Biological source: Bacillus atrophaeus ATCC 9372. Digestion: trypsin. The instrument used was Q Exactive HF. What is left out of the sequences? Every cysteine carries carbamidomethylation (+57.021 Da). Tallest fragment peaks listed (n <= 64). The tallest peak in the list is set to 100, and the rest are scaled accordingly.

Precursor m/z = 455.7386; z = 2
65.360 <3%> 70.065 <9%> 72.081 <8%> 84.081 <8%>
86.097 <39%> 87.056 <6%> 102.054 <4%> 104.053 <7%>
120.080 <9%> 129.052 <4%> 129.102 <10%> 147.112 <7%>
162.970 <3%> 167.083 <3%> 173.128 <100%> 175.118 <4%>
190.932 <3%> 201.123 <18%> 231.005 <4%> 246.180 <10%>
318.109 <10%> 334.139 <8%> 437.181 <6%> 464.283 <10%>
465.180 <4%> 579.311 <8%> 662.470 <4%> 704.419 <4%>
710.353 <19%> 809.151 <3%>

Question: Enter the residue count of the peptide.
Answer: It has 8 residues.

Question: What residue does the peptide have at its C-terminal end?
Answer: It is lysine (K).

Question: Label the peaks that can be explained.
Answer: {"147.112": "y1", "246.180": "y2", "464.283": "y4", "579.311": "y5", "710.353": "y6", "201.123": "b2", "129.102": "y1-H2O", "173.128": "a2", "318.109": "internal MDA", "334.139": "internal DAF", "465.180": "internal MDAF", "72.081": "imm(V)", "84.081": "imm(K-NH3)", "86.097": "imm(L/I)", "104.053": "imm(M)", "120.080": "imm(F)"}

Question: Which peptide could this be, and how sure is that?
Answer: SLMDAFVK (confidence 99%)

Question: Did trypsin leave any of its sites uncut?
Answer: The peptide contains none.

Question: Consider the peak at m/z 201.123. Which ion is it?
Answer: What appears at m/z 201.123 is b2, namely the first 2 residues (SL), charge 1+.

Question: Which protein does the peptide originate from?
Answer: Arginine repressor (argR, A0ABM5LYV2), residues 79 to 86.

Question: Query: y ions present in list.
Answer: y1, y2, y4, y5 and y6.